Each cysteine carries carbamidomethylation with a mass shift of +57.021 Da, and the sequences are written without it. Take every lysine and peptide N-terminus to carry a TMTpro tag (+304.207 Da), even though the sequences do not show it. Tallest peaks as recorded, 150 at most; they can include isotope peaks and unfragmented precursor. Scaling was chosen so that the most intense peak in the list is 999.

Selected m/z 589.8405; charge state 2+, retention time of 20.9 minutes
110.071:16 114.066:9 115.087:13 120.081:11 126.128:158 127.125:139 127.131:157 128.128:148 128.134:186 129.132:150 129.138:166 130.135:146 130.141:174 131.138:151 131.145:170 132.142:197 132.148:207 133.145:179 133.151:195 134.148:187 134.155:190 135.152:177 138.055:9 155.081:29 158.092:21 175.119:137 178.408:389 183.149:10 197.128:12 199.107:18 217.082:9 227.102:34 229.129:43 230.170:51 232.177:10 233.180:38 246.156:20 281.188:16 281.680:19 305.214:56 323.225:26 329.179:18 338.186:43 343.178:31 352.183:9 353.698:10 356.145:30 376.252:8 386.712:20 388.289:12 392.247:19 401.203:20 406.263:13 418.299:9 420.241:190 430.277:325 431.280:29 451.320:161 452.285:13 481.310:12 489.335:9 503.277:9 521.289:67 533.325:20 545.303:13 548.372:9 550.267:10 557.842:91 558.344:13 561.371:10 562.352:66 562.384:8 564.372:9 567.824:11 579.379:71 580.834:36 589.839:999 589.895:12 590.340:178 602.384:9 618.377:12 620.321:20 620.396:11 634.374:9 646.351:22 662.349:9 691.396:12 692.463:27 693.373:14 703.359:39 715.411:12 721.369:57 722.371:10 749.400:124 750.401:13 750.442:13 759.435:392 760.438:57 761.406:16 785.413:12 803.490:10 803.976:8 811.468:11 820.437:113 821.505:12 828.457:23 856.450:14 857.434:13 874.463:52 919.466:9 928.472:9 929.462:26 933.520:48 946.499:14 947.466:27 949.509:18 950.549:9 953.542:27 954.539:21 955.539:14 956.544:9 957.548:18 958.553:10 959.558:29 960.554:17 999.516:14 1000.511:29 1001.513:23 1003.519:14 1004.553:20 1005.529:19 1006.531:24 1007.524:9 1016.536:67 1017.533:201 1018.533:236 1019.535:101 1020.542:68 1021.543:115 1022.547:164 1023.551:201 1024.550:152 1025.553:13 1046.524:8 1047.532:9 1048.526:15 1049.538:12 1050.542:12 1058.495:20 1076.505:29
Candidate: N[+0.9840]LTDAIAR
Assignment confidence: near certain
Other contenders: -
Mods: deamidation on N1 | Mass error: +3.1 ppm | Matched intensity: 62% | Backbone bonds with an ion: 7 of 7 | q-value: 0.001 | From protein: Enhancer of mRNA-decapping protein 4 (EDC4, Q6P2E9) | Location: 1093-1100
Matched peaks:
- tag reporter, 126.13
- tag reporter, 127.13
- tag reporter, 127.13
- tag reporter, 128.13
- tag reporter, 128.13
- tag reporter, 129.13
- tag reporter, 129.14
- tag reporter, 130.14
- tag reporter, 130.14
- tag reporter, 131.14
- tag reporter, 131.15
- tag reporter, 132.14
- tag reporter, 132.15
- tag reporter, 133.15
- tag reporter, 133.15
- tag reporter, 134.15
- tag reporter, 134.16
- tag reporter, 135.15
- y1-NH3, 158.09
- y1, 175.12
- y2-NH3, 229.13
- y2, 246.16
- tag ion, 305.21
- a1, 392.25
- int. LTDA, 401.20
- b1, 420.24
- y4, 430.28
- y4 13C, 431.28
- b2, 533.33
- y5, 545.30
- prec-H2O 2+, 580.83
- prec 2+, 589.84
- prec 2+ 13C, 590.34
- b3, 634.37
- y6, 646.35
- b4, 749.40
- b4 13C, 750.40
- y7, 759.44
- y7 13C, 760.44
- b5, 820.44
- b6, 933.52
- b7, 1004.55

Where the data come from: Sample from Homo sapiens. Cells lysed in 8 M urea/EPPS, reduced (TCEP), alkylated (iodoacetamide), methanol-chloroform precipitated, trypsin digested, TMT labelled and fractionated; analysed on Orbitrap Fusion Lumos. Proteolysis was carried out with trypsin. Fragmentation was carried out by HCD, with Orbitrap Fusion Lumos as the instrument.